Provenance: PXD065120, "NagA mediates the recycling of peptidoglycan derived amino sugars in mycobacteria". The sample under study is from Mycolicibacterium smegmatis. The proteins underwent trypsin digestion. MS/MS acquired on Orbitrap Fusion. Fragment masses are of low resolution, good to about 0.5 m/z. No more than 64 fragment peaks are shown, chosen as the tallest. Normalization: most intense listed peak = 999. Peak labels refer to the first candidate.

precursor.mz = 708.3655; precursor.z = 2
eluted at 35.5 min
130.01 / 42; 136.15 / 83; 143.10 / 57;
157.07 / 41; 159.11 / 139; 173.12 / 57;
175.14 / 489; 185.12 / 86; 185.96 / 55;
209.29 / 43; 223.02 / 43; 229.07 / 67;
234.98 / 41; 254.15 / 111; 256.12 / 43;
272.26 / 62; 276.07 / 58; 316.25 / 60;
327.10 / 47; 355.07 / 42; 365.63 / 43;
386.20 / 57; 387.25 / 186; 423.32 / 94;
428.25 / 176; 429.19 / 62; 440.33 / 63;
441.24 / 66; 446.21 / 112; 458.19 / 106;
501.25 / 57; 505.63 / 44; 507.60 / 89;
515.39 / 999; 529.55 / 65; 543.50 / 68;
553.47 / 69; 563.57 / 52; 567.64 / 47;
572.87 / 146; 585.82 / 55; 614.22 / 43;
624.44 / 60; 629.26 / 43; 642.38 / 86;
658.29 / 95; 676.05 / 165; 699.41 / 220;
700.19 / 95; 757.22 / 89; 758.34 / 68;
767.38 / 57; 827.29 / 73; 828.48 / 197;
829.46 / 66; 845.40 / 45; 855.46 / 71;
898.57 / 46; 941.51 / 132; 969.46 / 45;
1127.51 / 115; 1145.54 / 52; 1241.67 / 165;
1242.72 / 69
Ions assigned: y(1) +R at 175.14, y(3) +RD at 446.21, y(7) at 845.40, y(7)++ at 423.32, y(9)++ +AL at 515.39, y(10)++ +D at 572.87, b(2) +AS at 159.11, b(4) +LD at 387.25, b(5) +A at 458.19, b(7) +LA at 642.38, b(9) +VN at 855.46, b(12) +DRD at 1241.67, y(1)-H2O at 157.07, y(3)-H2O at 428.25, y(5)-NH3 at 658.29, y(7)-NH3 at 828.48, y(8)-NH3 at 941.51, y(10)-NH3 at 1127.51, b(3)-H2O at 254.15, b(5)-H2O at 440.33, b(5)-NH3 at 441.24, b(6)-H2O at 553.47, b(7)-H2O at 624.44, parent-H2O++ at 699.41, y(7)-NH3 13C at 829.46, b(12) 13C at 1242.72
Suggested sequence: ASLDALAVNDRDR - near certain
Modifications: none; Molecular formula: C57H98N20O22; Share of listed intensity explained: 64%; Backbone bonds with an ion: 9 of 12; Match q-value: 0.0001; Species: Mycolicibacterium smegmatis; Order not fixed by the main ion series: A1-S2, V8-N9, R11-D12